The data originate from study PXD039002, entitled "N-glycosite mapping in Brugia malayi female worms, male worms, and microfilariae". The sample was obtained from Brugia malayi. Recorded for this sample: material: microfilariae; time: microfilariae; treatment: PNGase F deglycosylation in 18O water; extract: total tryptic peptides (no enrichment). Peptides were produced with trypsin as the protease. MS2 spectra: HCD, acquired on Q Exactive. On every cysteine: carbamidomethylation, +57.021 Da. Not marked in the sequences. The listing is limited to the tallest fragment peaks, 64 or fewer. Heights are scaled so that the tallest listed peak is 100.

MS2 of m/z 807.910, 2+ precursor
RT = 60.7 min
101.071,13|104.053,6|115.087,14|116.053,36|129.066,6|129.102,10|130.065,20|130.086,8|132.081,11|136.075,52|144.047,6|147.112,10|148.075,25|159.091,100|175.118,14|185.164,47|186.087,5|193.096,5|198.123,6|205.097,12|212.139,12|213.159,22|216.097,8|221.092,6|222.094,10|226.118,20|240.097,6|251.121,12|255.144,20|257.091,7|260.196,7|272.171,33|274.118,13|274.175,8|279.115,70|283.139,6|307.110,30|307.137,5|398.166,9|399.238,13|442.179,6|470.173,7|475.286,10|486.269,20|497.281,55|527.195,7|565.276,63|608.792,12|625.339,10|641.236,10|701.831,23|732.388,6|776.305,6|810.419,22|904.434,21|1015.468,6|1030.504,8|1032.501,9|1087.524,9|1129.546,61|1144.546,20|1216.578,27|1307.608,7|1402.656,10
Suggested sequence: VIWSPQGDEQSQLK (prob. 99%)
Modified residues: none
Formula: C71H111N19O24
Monoisotopic mass: 1613.8049 Da
Share of listed intensity explained: 49%
Backbone bonds with an ion: 9 of 13
From protein: BMA-TLN-1, isoform a (bma-tln-1, A0A0J9Y905)
Protein positions: 8-21
Residues whose order the peaks leave open: V1-I2, G7-D8, E9-Q10, S11-Q12
Labelled peaks: imm. Q 101.071, y1-18 129.102, y1-17 130.086, y1 147.112, imm. W 159.091, a2 185.164, int. QG 186.087, int. PQ-28 198.123, b2 213.159, int. QS 216.097, int. PQ 226.118, y2 260.196, int. WS 274.118, int. PQG 283.139, int. PQGD 398.166, b3 399.238, y4 475.286, b4 486.269, y10^2+ 565.276, y11^2+ 608.792, y12^2+ 701.831, y6 732.388, y8 904.434, y9-17 1015.468, y9 1032.501, y10 1129.546, y11 1216.578, y12 1402.656